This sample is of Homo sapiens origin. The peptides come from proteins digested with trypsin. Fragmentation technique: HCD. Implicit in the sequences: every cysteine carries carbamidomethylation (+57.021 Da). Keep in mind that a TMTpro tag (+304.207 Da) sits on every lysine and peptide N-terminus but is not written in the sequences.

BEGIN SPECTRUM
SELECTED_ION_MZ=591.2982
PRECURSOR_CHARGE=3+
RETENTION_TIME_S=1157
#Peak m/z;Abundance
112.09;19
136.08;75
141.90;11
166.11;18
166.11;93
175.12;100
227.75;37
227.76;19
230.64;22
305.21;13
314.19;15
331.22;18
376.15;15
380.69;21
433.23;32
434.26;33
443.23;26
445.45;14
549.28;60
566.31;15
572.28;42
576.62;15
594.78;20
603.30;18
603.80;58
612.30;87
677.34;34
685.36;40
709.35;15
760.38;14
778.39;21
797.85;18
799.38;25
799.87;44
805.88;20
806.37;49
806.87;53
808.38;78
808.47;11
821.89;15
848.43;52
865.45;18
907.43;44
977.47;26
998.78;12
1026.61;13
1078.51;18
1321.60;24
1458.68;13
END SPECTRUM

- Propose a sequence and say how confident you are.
  EDQTEYLEERR - 99%

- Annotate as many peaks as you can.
  175.12 (y1), 331.22 (y2), 166.11 (y2++), 230.64 (y3++), 865.45 (y6), 433.23 (y6++), 612.30 (y9++), 434.26 (b1), 549.28 (b2), 677.34 (b3), 778.39 (b4), 907.43 (b5), 799.38 (b10++), 314.19 (y2-NH3), 443.23 (y3-NH3), 572.28 (y4-NH3), 685.36 (y5-NH3), 848.43 (y6-NH3), 977.47 (y7-NH3), 1078.51 (y8-NH3), 603.30 (y9-H2O++), 603.80 (y9-NH3++), 1321.60 (y10-NH3), 760.38 (b4-H2O), 112.09 (immonium R-NH3), 136.08 (immonium Y), 305.21 (intact tag), 799.87 (b10++ isotope)

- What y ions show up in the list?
  y1, y2, y3, y6 and y9.

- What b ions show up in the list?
  b1, b2, b3, b4, b5 and b10.

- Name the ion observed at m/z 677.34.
  The ion b3 gives the peak at m/z 677.34; it corresponds to the first 3 residues (EDQ), charge 1+.